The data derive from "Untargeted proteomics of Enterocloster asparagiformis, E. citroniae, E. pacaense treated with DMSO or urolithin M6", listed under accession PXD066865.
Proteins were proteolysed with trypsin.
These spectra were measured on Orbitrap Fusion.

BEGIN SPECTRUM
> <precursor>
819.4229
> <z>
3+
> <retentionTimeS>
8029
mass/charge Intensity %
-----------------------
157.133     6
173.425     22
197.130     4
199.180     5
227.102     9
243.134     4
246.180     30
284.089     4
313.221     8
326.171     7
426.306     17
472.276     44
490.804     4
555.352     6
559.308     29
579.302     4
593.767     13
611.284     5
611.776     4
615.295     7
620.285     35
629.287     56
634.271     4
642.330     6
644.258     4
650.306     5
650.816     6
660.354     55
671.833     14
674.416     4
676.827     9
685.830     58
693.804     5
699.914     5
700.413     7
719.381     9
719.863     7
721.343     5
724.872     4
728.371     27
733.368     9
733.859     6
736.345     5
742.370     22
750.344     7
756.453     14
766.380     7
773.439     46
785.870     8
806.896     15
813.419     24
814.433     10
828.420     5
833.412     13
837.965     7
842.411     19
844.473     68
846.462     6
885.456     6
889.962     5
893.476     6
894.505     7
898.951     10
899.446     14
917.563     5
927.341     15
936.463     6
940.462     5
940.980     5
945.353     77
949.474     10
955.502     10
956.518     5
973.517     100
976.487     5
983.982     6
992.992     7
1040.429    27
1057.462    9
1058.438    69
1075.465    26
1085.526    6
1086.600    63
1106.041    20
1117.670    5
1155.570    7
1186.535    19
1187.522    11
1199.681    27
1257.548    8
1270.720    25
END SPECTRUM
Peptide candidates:
- EGDENREDIKALIEALTSPEVK: confident
Formula: C104H174N28O40
Error: +1.1 ppm
Bonds covered: 13 of 21
Protein: NLPA lipoprotein (CLOSTASPAR_03653, C0D313)
Protein positions: 270-291
Taxon: [Clostridium] asparagiforme
Fragment annotation: 246.180 -> y2+, 472.276 -> y4+, 559.308 -> y5+, 660.354 -> y6+, 773.439 -> y7+, 844.473 -> y8+, 973.517 -> y9+, 1086.600 -> y10+, 1199.681 -> y11+, 1270.720 -> y12+, 699.914 -> y13++, 756.453 -> y14++, 945.353 -> b8+, 1058.438 -> b9+, 1186.535 -> b10+, 593.767 -> b10++, 629.287 -> b11++, 685.830 -> b12++, 742.370 -> b13++, 806.896 -> b14++, 842.411 -> b15++, 898.951 -> b16++, 949.474 -> b17++, 992.992 -> b18++, 1106.041 -> b20++, 1155.570 -> b21++, 955.502 -> y9-H2O+, 284.089 -> b3-H2O+, 927.341 -> b8-H2O+, 1040.429 -> b9-H2O+, 620.285 -> b11-H2O++, 676.827 -> b12-H2O++, 733.368 -> b13-H2O++, 733.859 -> b13-NH3++, 833.412 -> b15-H2O++, 940.462 -> b17-H2O++, 983.982 -> b18-H2O++, 813.419 -> precursor-H2O+++, 227.102 -> int(PE), 243.134 -> int(IE), 313.221 -> int(IKA), 326.171 -> int(PEV), 426.306 -> int(IKAL), 700.413 -> y13++ M+1, 899.446 -> b16++ M+1